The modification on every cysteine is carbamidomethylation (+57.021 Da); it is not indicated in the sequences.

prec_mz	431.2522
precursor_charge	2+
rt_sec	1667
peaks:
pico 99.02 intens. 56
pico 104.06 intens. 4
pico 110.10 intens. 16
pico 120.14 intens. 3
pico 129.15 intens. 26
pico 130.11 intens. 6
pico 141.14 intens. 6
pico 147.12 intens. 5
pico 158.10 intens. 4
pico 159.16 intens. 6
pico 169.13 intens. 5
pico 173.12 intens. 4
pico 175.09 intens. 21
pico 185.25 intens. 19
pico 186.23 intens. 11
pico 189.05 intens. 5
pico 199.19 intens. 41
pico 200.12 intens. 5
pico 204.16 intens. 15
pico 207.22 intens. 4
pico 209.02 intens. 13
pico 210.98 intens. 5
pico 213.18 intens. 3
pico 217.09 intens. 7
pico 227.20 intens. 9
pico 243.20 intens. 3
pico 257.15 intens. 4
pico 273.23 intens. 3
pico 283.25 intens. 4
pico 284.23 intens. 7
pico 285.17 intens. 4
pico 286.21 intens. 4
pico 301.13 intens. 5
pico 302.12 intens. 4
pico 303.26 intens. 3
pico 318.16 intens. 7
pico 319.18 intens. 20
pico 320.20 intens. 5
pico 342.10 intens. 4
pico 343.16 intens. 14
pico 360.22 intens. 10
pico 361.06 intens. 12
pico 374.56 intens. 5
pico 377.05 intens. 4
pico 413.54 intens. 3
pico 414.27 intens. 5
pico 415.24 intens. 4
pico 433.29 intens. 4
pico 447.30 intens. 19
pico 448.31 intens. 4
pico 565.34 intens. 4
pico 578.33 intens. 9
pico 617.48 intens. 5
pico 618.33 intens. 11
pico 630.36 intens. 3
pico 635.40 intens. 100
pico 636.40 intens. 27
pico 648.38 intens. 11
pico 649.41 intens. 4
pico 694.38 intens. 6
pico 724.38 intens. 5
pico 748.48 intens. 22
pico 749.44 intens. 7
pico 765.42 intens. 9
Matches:
1. LLGMSGKR, 99%
PTMs: none; Molecular formula: C36H68N12O10S; Error: -0.4 ppm; Share of listed intensity explained: 46%; Bond coverage: 7 of 7; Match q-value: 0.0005; From protein: Nucleophosmin (Npm1, Q61937); Location: 135-142; Species: Mus musculus; Precursor neutral mass: 860.490 Da
Peak annotations:
- 635.40: y6
- 199.19: a2
- 636.40: y6 M+1
- 748.48: y7
- 175.09: y1
- 447.30: y4
- 343.16: y3-NH3
- 618.33: y6-NH3
- 360.22: y3
- 227.20: b2
- 578.33: y5
- 749.44: y7 M+1
- 284.23: b3
- 158.10: y1-NH3
- 448.31: y4 M+1
- 104.06: imm. M
- 286.21: y2-NH3
- 303.26: y2

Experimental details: Species sampled: Mus musculus. The study asks how the C-terminal domain of the transcriptional coactivator PGC-1α binds RNA and assembles protein complexes in muscle cells. Recombinant His-tagged PGC-1α CTD was used to pull down interacting proteins from C2C12 myotube nuclear extracts, with or without RNase treatment, against no-bait controls; TMT proteomics was also performed. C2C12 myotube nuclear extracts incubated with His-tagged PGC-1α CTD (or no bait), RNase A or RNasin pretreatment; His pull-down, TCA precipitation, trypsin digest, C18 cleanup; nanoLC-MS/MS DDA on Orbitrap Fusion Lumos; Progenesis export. Digest: trypsin. MS2 resolution: low (0.5 m/z tolerance).